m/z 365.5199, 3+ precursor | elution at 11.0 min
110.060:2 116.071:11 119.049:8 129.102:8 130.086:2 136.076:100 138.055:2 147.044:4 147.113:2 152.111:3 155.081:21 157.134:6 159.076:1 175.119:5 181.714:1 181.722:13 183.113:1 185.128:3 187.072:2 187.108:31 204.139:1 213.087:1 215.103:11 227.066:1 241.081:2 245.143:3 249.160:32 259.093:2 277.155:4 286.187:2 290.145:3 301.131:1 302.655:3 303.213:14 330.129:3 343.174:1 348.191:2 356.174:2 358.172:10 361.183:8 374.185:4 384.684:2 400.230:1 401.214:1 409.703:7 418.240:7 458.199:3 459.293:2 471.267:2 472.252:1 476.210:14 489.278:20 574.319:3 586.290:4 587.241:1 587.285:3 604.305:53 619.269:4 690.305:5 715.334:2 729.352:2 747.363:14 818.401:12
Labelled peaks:
147.113,y1 +K
303.213,y2 +R
152.111,y2(2+)
418.240,y3 +D
489.278,y4 +A
245.143,y4(2+)
604.305,y5 +D
302.655,y5(2+)
747.363,y6 +E[Methyl]
374.185,y6(2+)
818.401,y7 +A
409.703,y7(2+)
277.155,b2 +YI
348.191,b3 +A
129.102,y1-H2O
130.086,y1-NH3
286.187,y2-NH3
400.230,y3-H2O
401.214,y3-NH3
471.267,y4-H2O
472.252,y4-NH3
586.290,y5-H2O
729.352,y6-H2O
249.160,a2
157.134,internal-IA-CO
159.076,internal-DA-CO
185.128,internal-IA
187.072,internal-DA
187.108,internal-AE[Methyl]-CO
215.103,internal-AE[Methyl]
241.081,internal-E[Methyl]D-H2O
259.093,internal-E[Methyl]D
330.129,internal-AE[Methyl]D
343.174,internal-ADR
458.199,internal-DADR
136.076,Imm-Y
Top hit: YIAE[Methyl]DADRK
Estimated probability: 90%
Close rivals: none
PTMs: methylation on E4
Elemental formula: C47H75N13O17
Precursor error: -2.3 ppm
Order not shown by the fragments: Y1-I2

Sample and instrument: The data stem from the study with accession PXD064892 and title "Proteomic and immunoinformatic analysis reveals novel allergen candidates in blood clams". The protease here was trypsin. These spectra were measured on Orbitrap Exploris 240.